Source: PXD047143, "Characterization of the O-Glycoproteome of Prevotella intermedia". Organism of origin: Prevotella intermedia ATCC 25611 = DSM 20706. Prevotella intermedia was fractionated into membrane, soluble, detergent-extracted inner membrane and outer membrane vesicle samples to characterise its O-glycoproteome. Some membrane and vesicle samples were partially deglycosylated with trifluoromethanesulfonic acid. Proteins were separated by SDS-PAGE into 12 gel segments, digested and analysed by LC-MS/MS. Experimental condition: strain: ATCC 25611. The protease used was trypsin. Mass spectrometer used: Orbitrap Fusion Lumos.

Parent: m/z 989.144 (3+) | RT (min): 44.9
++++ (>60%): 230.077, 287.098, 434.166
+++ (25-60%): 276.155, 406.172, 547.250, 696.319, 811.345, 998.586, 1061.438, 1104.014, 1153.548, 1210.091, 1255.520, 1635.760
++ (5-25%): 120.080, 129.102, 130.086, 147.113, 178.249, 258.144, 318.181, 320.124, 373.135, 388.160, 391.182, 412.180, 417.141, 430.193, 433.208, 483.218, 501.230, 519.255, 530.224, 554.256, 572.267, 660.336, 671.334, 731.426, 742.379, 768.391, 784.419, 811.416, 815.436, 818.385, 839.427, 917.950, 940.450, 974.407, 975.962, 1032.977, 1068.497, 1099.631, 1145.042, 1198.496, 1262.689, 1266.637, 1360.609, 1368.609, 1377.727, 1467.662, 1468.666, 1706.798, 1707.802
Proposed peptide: NDGFIIVAADDKAPAVLGHSYN[+0.9840]GTFDEK (0.99)
Explained intensity: 79% | Bond coverage: 22 of 27 | Neutral mass: 2964.410 Da
Peak annotations: 434.166 b4, 287.098 b3, 230.077 b2, 406.172 y7²⁺, 696.319 y6, 1635.760 y15, 811.345 y7, 1153.548 y22²⁺, 1104.014 y21²⁺, 1255.520 y11, 547.250 b5, 1210.091 y23²⁺, 276.155 y2, 1061.438 y9, 1368.609 y12, 1707.802 y16+i, 974.407 y8, 258.144 y2-H2O, 1198.496 y10, 318.181 int. GFI, 519.255 a5, 1706.798 y16, 1068.497 y20²⁺, 917.950 y17²⁺, 320.124 int. DGF, 129.102 y1-H2O, 417.141 b4-NH3, 433.208 int. DGFI, 818.385 y15²⁺, 1266.637 y24²⁺, 530.224 b5-NH3, 660.336 b6, 1032.977 y19²⁺, 147.113 y1, 1468.666 y13+i, 120.080 imm. F, 430.193 int. ADDK, 1467.662 y13, 373.135 int. AADD, 391.182 y3, 130.086 y1-NH3, 388.160 int. HSY, 742.379 b7-NH3, 1145.042 y22-NH3²⁺